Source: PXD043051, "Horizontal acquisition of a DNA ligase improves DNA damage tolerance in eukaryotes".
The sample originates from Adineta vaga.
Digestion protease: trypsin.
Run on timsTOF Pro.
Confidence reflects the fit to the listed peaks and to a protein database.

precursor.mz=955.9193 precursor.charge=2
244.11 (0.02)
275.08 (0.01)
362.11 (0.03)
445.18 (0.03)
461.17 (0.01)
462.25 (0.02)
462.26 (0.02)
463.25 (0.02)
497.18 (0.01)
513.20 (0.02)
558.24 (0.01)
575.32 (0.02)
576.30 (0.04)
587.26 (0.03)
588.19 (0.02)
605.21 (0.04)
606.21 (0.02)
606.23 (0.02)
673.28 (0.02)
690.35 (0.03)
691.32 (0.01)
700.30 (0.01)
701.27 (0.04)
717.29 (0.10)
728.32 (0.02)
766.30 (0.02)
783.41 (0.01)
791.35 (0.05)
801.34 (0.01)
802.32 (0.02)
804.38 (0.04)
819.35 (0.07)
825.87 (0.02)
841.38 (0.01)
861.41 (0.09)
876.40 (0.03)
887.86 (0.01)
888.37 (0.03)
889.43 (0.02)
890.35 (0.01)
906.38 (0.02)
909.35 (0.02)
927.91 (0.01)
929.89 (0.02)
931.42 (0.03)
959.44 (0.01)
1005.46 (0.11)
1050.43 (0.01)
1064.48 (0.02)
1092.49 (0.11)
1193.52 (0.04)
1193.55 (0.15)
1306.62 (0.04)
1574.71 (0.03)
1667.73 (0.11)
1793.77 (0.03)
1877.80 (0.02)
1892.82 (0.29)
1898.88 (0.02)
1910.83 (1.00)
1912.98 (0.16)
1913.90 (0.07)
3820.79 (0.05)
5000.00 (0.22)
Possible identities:
1. GWSNC(+57.02)LTSGSGNNNSIDK: high
Monoisotopic mass: 1909.8225 Da | Matched intensity: 59% | Backbone bonds with an ion: 11 of 17 | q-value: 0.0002 | Measured neutral mass: 1909.824 Da | Stretches of unproven order: G1-W2, S3-N4, G9-S10, S15-K18
Matched peaks: y4+ (462.25); y5+ (576.30); y6+ (690.35); y7+ (804.38); y8+ (861.41); y10+ (1005.46); y11+ (1092.49); y12+ (1193.55); y13+ (1306.62); y16+ (1667.73); b2+ (244.11); b4+ (445.18); b5+ (605.21); b7+ (819.35); b8+ (906.38); b10+ (1050.43); y9-NH3+ (931.42); y16-NH3++ (825.87); b5-NH3+ (588.19); b6-H2O+ (700.30); b6-NH3+ (701.27); b7-H2O+ (801.34); b7-NH3+ (802.32); b8-H2O+ (888.37); a7+ (791.35); precursor+ (1910.83); int. SNC(+57.02) (362.11)